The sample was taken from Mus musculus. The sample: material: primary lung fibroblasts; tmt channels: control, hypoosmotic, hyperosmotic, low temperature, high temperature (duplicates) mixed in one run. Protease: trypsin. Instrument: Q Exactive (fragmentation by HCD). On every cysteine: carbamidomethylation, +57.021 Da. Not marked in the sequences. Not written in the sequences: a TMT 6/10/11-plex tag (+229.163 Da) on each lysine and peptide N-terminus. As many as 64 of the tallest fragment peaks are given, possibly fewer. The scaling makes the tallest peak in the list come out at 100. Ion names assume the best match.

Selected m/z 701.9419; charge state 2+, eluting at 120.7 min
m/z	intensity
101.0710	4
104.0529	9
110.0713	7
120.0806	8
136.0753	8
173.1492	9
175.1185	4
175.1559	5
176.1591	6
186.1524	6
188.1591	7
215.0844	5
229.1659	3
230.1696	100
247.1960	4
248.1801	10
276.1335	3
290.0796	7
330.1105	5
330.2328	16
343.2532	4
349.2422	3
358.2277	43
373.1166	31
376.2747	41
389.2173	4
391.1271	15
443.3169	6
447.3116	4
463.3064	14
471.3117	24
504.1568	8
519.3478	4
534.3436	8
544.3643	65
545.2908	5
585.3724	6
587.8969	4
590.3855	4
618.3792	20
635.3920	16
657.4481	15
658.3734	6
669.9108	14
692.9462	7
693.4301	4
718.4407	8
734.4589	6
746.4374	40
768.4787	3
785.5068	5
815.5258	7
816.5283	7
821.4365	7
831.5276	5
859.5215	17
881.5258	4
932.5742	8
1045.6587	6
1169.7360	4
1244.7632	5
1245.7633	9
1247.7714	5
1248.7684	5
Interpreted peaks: y1 at 376.2747; y2 at 447.3116; y3 at 544.3643; y4 at 657.4481; y5 at 785.5068; y6 at 932.5742; y7 at 1045.6587; b1 at 358.2277; b2 at 471.3117; b3 at 618.3792; b4 at 746.4374; b5 at 859.5215; y5-NH3 at 768.4787; a1 at 330.2328; a2 at 443.3169; a3 at 590.3855; a4 at 718.4407; a5 at 831.5276; precursor-NH3++ at 693.4301; int FQ at 276.1335; int LFQ at 389.2173; Q immonium at 101.0710; F immonium at 120.0806; intact tag at 230.1696
Likeliest peptide: QLFQLPAK, probability 99%
Error: -4.1 ppm
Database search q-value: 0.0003
Protein match: Mortality factor 4-like protein 2 (Morf4l2, Q9R0Q4)
Residues: 145-152
Species: Mus musculus
Residues the ladder does not order: none